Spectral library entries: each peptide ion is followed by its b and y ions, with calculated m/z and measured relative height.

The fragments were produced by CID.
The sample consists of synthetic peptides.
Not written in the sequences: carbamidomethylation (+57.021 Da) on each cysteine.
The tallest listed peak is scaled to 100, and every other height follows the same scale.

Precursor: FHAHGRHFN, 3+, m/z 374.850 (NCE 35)
133.061, 8 <y1> | 209.098, 6 <y3++> | 247.119, 4 <b4++> |
280.129, 12 <y2> | 285.135, 45 <b2> | 287.148, 4 <y4++> |
315.659, 5 <y5++> | 353.680, 14 <b6++> | 356.172, 12 <b3> |
384.188, 8 <y6++> | 417.188, 4 <y3> | 419.707, 100 <y7++> |
422.210, 53 <b7++> | 488.236, 79 <y8++> | 493.231, 5 <b4> |
495.744, 40 <b8++> | 630.311, 6 <y5> | 767.370, 3 <y6>

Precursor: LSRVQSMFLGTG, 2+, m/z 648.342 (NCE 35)
234.108, 8 <y3> | 347.193, 12 <y4> | 357.224, 8 <b3> |
456.293, 16 <b4> | 475.250, 12 <b8++> | 494.261, 40 <y5> |
531.792, 24 <b9++> | 560.303, 28 <b10++> | 584.352, 48 <b5> |
591.800, 4 <y11++> | 610.826, 84 <b11++> | 625.301, 16 <y6> |
671.383, 12 <b6> | 712.333, 20 <y7> | 802.424, 76 <b7> |
840.392, 40 <y8> | 939.460, 8 <y9> | 949.492, 80 <b8> |
1062.576, 100 <b9> | 1119.598, 24 <b10>

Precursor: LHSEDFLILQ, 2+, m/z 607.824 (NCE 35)
260.160, 49 <y2> | 373.245, 9 <y3> | 467.225, 1 <b4> |
478.248, 18 <b8++> | 486.329, 7 <y4> | 534.790, 26 <b9++> |
582.252, 3 <b5> | 633.397, 2 <y5> | 729.320, 9 <b6> |
842.404, 24 <b7> | 955.488, 100 <b8> | 1068.572, 62 <b9>

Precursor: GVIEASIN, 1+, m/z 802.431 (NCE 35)
399.224, 4 <b4> | 404.214, 7 <y4> | 470.261, 20 <b5> |
533.257, 13 <y5> | 557.293, 40 <b6> | 646.341, 9 <y6> |
670.377, 100 <b7>

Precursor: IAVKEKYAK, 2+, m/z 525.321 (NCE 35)
185.128, 17 <b2> | 218.150, 6 <y2> | 284.197, 6 <b3> |
381.213, 17 <y3> | 383.727, 11 <y6++> | 412.292, 7 <b4> |
416.750, 5 <b7++> | 433.261, 100 <y7++> | 452.269, 7 <b8++> |
468.779, 53 <y8++> | 509.308, 41 <y4> | 541.334, 51 <b5> |
638.351, 57 <y5> | 669.429, 13 <b6> | 766.446, 46 <y6> |
832.493, 11 <b7> | 865.514, 35 <y7> | 903.530, 33 <b8> |
936.551, 7 <y8>

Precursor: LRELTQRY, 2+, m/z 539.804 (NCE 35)
182.081, 16 <y1> | 270.192, 22 <b2> | 284.148, 1 <y4++> |
307.187, 1 <b5++> | 338.182, 9 <y2> | 340.690, 1 <y5++> |
371.216, 9 <b6++> | 399.235, 19 <b3> | 405.211, 2 <y6++> |
449.267, 100 <b7++> | 466.241, 17 <y3> | 483.262, 16 <y7++> |
512.319, 34 <b4> | 567.289, 30 <y4> | 613.367, 21 <b5> |
680.373, 41 <y5> | 741.425, 42 <b6> | 809.415, 70 <y6> |
897.526, 12 <b7>

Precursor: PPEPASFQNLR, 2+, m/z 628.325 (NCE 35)
195.113, 3 <b2> | 288.203, 2 <y2> | 324.155, 20 <b3> |
402.246, 4 <y3> | 466.751, 40 <y8++> | 492.245, 2 <b5> |
530.305, 9 <y4> | 531.272, 2 <y9++> | 579.277, 2 <b6> |
579.799, 26 <y10++> | 677.373, 7 <y5> | 726.346, 2 <b7> |
764.405, 13 <y6> | 835.442, 6 <y7> | 854.404, 2 <b8> |
932.495, 100 <y8> | 968.447, 3 <b9> | 1061.537, 15 <y9> |
1081.531, 2 <b10> | 1158.590, 12 <y10>

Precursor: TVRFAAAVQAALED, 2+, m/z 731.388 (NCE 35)
263.087, 8 <y2> | 357.224, 7 <b3> | 376.171, 15 <y3> |
447.209, 8 <y4> | 472.769, 3 <b9++> | 504.293, 2 <b4> |
508.288, 18 <b10++> | 518.246, 12 <y5> | 543.806, 61 <b11++> |
575.330, 11 <b5> | 600.348, 40 <b12++> | 631.330, 5 <y12++> |
646.367, 75 <b6> | 664.870, 82 <b13++> | 680.865, 2 <y13++> |
717.404, 23 <b7> | 745.373, 11 <y7> | 816.473, 100 <b8> |
887.447, 6 <y9> | 944.531, 34 <b9> | 958.484, 2 <y10> |
1015.568, 29 <b10> | 1086.605, 47 <b11> | 1105.552, 4 <y11> |
1199.690, 44 <b12> | 1261.654, 2 <y12>